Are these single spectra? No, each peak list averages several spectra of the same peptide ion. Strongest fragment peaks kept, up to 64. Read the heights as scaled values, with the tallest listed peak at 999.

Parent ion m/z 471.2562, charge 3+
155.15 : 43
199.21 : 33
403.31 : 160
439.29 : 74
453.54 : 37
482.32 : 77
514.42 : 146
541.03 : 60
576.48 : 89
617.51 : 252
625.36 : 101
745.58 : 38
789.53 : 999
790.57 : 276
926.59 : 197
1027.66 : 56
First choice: ALEATHATTLLDR (90%)
Modified residues: none | Chemical formula: C60H102N18O21 | Monoisotopic mass: 1410.7467 Da | Matched intensity: 81% | Bond coverage: 5 of 12
Ion assignments:
  789.53 y7
  790.57 y7 isotope
  617.51 y5
  926.59 y8
  403.31 y3
  514.42 y9 2+
  541.03 y10-H2O 2+
  1027.66 y9

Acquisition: Biological source: Zea mays. Peptide fragmentation: HCD. Fragment tolerance: 0.5 m/z.